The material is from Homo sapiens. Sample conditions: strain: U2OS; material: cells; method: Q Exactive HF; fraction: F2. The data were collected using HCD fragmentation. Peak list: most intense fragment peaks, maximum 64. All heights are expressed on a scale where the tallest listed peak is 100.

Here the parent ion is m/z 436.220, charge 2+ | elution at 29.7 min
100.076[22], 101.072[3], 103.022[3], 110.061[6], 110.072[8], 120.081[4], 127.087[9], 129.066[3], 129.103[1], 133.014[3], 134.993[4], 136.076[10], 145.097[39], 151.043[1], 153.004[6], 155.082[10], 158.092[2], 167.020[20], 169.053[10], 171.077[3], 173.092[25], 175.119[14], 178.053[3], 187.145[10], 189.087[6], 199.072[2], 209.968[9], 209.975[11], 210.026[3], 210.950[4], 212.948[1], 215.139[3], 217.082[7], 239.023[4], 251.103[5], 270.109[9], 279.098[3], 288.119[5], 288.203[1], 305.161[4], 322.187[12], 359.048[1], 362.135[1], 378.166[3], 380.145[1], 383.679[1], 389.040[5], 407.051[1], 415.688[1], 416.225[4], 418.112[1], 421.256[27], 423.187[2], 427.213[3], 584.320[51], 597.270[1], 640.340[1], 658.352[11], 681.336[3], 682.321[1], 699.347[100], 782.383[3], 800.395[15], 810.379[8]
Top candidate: ATDYVFR - 99%
Elemental formula: C40H58N10O12; Calculated monoisotopic mass: 870.4236 Da; Matched intensity: 66%; Backbone bonds with an ion: 6 of 6; Observed mass: 870.425 Da; Order taken from the database: none
Annotated peaks: 699.347 = y5; 584.320 = y4; 145.097 = a2; 421.256 = y3; 173.092 = b2; 800.395 = y6; 175.119 = y1; 322.187 = y2; 155.082 = b2-H2O; 136.076 = immonium Y; 270.109 = b3-H2O; 217.082 = internal TD; 189.087 = internal TD-CO; 288.119 = b3; 251.103 = internal DY-CO; 305.161 = y2-NH3; 120.081 = immonium F; 427.213 = precursor-H2O++; 782.383 = y6-H2O; 681.336 = y5-H2O; 378.166 = internal DYV; 279.098 = internal DY; 158.092 = y1-NH3; 199.072 = internal TD-H2O; 362.135 = internal TDY-H2O; 380.145 = internal TDY; 682.321 = y5-NH3